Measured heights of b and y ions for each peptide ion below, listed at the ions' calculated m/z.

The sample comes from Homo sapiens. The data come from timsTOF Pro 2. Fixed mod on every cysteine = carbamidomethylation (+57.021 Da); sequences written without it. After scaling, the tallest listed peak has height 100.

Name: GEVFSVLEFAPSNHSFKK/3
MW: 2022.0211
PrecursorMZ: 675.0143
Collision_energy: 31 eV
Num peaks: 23
286.140 61 b(3)+
472.751 22 y(8)++
508.270 49 y(9)++
509.308 26 y(4)+
520.240 56 b(5)+
581.804 35 y(10)++
619.309 27 b(6)+
646.325 48 y(11)++
646.367 23 y(5)+
702.867 62 y(12)++
732.393 15 b(7)+
752.401 36 y(13)++
757.867 51 b(14)++
760.410 39 y(6)+
795.917 53 y(14)++
847.442 19 y(7)+
861.435 15 b(8)+
869.452 100 y(15)++
918.986 46 y(16)++
944.495 63 y(8)+
1015.532 24 y(9)+
1162.600 5 y(10)+
1291.643 19 y(11)+

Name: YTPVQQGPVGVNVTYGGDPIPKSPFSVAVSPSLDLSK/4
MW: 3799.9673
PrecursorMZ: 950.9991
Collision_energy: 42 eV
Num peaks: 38
347.229 51 y(3)+
380.216 55 y(7)++
423.732 61 y(8)++
461.239 59 b(4)+
462.256 62 y(4)+
558.319 71 y(11)++
575.340 47 y(5)+
589.298 39 b(5)+
662.372 50 y(6)+
717.357 58 b(6)+
723.896 67 y(14)++
759.425 87 y(7)+
774.378 36 b(7)+
846.457 58 y(8)+
879.985 100 y(17)++
936.527 28 y(18)++
945.525 26 y(9)+
970.499 29 b(9)+
985.054 60 y(19)++
1016.562 57 y(10)+
1027.521 13 b(10)+
1071.078 46 y(21)++
1099.589 47 y(22)++
1115.631 31 y(11)+
1126.589 22 b(11)+
1178.103 13 b(23)++
1181.120 96 y(23)++
1202.663 44 y(12)+
1231.644 31 y(24)++
1240.632 5 b(12)+
1281.178 65 y(25)++
1300.163 46 b(25)++
1338.200 59 y(26)++
1339.700 24 b(13)+
1343.679 46 b(26)++
1349.731 14 y(13)+
1428.732 58 b(28)++
1440.748 23 b(14)+

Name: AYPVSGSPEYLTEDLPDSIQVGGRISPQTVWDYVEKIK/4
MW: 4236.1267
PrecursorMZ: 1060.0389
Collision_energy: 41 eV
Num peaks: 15
235.108 57 b(2)+
332.160 64 b(3)+
390.237 45 y(6)++
431.229 55 b(4)+
518.261 40 b(5)+
575.282 100 b(6)+
662.314 48 b(7)+
894.493 68 y(7)+
988.534 48 y(17)++
1038.068 36 y(18)++
1080.572 34 y(8)+
1102.097 54 y(19)++
1158.639 45 y(20)++
1308.195 72 y(23)++
1486.772 43 y(26)++

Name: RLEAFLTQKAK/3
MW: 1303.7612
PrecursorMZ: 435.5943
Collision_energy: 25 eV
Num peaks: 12
346.245 41 y(3)+
399.235 24 b(3)+
416.240 38 b(7)++
470.272 100 b(4)+
474.303 56 y(4)+
575.351 66 y(5)+
579.835 31 b(10)++
617.341 85 b(5)+
688.435 21 y(6)+
730.425 28 b(6)+
835.504 22 y(7)+
959.531 14 b(8)+

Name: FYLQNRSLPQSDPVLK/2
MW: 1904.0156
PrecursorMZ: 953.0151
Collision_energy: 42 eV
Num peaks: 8
456.318 100 y(4)+
571.345 89 y(5)+
658.377 97 y(6)+
822.426 60 b(6)+
883.488 57 y(8)+
1022.542 41 b(8)+
1334.685 77 b(11)+
1449.712 49 b(12)+

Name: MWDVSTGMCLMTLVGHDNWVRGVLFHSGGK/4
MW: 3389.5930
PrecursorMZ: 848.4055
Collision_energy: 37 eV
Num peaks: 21
318.127 32 b(2)+
433.154 100 b(3)+
532.222 57 b(4)+
578.833 6 y(11)++
619.254 60 b(5)+
720.302 51 b(6)+
745.399 38 y(7)+
777.324 7 b(7)+
786.408 40 y(14)++
883.448 78 y(16)++
908.364 46 b(8)+
932.982 82 y(17)++
989.524 61 y(18)++
1040.048 45 y(19)++
1057.590 39 y(10)+
1105.568 35 y(20)++
1162.110 52 y(21)++
1181.479 53 b(10)+
1242.125 42 y(22)++
1386.680 63 y(25)++
1430.196 65 y(26)++

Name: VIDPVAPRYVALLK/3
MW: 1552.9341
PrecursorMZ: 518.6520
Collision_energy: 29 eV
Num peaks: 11
260.197 32 y(2)+
328.187 19 b(3)+
373.281 22 y(3)+
613.885 55 y(11)++
671.398 100 y(12)++
704.422 13 b(13)++
727.940 27 y(13)++
959.604 23 y(8)+
1011.562 7 b(9)+
1030.641 16 y(9)+
1129.709 17 y(10)+

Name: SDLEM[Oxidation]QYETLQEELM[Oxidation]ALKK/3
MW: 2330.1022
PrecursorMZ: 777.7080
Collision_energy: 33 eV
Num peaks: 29
275.208 33 y(2)+
316.150 34 b(3)+
445.193 51 b(4)+
489.270 29 y(8)++
553.300 35 y(9)++
592.228 22 b(5)+
606.364 44 y(5)+
609.842 51 y(10)++
660.366 22 y(11)++
720.287 64 b(6)+
724.887 53 y(12)++
806.419 36 y(13)++
848.491 38 y(7)+
870.448 71 y(14)++
883.350 25 b(7)+
943.966 100 y(15)++
977.534 42 y(8)+
1008.487 49 y(16)++
1012.393 23 b(8)+
1065.029 38 y(17)++
1093.006 3 b(18)++
1105.592 44 y(9)+
1122.542 28 y(18)++
1218.676 25 y(10)+
1226.525 17 b(10)+
1319.724 13 y(11)+
1354.583 11 b(11)+
1448.766 13 y(12)+
1611.830 16 y(13)+

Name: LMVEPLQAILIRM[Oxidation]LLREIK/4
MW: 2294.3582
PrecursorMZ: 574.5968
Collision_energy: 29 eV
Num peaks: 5
344.200 50 b(3)+
473.243 67 b(4)+
807.000 100 y(13)++
882.475 79 b(8)+
912.069 98 y(15)++

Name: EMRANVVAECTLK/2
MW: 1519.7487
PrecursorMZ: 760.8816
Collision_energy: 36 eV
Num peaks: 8
361.245 66 y(3)+
701.340 100 b(6)+
721.355 42 y(6)+
820.423 65 y(7)+
919.492 33 y(8)+
1000.488 47 b(9)+
1160.519 36 b(10)+
1261.566 64 b(11)+

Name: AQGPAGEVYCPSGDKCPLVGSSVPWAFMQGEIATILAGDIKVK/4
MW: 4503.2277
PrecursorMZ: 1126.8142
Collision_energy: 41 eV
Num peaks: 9
659.409 50 y(6)+
759.338 58 b(15)++
1033.441 90 b(10)+
1046.069 99 y(19)++
1094.595 64 y(20)++
1259.672 72 y(24)++
1389.574 48 b(14)+
1555.905 100 y(15)+
1567.712 80 b(30)++

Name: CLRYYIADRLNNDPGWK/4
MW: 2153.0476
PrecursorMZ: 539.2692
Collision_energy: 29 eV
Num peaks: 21
274.122 26 b(2)+
333.192 16 y(2)+
390.214 28 y(3)+
430.223 18 b(3)+
435.221 19 b(6)++
487.266 100 y(4)+
528.253 23 b(8)++
593.286 16 b(4)+
602.293 11 y(5)+
606.303 8 b(9)++
643.318 43 y(11)++
699.860 12 y(12)++
719.867 9 b(11)++
756.350 24 b(5)+
776.888 19 b(12)++
830.379 10 y(7)+
834.402 15 b(13)++
862.923 18 y(14)++
869.434 12 b(6)+
940.471 12 b(7)+
943.463 12 y(8)+

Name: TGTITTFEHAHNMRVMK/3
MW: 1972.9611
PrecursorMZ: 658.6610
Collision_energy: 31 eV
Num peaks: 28
260.124 12 b(3)+
373.208 9 b(4)+
377.222 8 y(3)+
474.256 8 b(5)+
493.755 1 y(8)++
494.740 2 b(9)++
533.323 6 y(4)+
562.284 6 y(9)++
575.304 5 b(6)+
598.788 6 b(11)++
626.806 7 y(10)++
655.810 9 b(12)++
664.363 5 y(5)+
700.340 29 y(11)++
750.864 31 y(12)++
778.406 6 y(6)+
801.387 100 y(13)++
848.915 4 b(15)++
851.415 4 b(8)+
857.929 27 y(14)++
908.453 31 y(15)++
914.435 6 b(16)++
915.465 6 y(7)+
936.964 16 y(16)++
986.502 8 y(8)+
988.473 5 b(9)+
1123.561 7 y(9)+
1399.672 6 y(11)+